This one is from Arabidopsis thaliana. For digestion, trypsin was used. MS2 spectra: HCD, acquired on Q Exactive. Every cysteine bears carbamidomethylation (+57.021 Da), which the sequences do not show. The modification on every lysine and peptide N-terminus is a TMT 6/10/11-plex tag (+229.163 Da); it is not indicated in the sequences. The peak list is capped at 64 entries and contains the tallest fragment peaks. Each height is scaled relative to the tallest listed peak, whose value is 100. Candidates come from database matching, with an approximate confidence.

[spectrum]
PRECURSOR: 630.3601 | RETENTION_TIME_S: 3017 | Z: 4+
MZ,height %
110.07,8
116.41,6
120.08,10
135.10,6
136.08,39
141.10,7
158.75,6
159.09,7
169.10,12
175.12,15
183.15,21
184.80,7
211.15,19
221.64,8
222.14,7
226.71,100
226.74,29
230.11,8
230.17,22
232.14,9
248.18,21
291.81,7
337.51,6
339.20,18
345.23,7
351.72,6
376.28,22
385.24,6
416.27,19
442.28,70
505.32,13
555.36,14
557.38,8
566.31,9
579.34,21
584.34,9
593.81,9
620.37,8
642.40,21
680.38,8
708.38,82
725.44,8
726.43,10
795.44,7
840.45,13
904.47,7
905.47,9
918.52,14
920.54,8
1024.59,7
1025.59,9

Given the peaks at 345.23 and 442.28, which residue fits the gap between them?
The gap amounts to 97.05; the matching residue is proline (P) at residue mass 97.05.

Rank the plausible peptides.
SVYEPLQTGLIAIDSM(ox)IPIGR
Assignment confidence: 0.99
Also possible: none in contention

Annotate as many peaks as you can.
- imm Y, 136.08
- y_1, 175.12
- y_4++, 221.64
- intact tag, 230.17
- y_2, 232.14
- internal-PLQ, 339.20
- y_3, 345.23
- internal-TGLI, 385.24
- b_2, 416.27
- y_4, 442.28
- y_5, 555.36
- b_3, 579.34
- a_4, 680.38
- b_4, 708.38
- y_7-CH4SO, 725.44
- y_8-CH4SO, 840.45
- y_8, 904.47
- y_8 isotope, 905.47
- b_6, 918.52
- y_10-CH4SO, 1024.59
- y_10-CH4SO isotope, 1025.59

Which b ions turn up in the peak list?
b2, b3, b4 and b6.

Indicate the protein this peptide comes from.
ATP synthase subunit alpha, chloroplastic (atpA, P56757), residues 142 to 162.

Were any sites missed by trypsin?
No missed sites.

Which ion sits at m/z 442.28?
The signal at m/z 442.28 is annotated y_4: the last 4 residues (PIGR), charge 1+.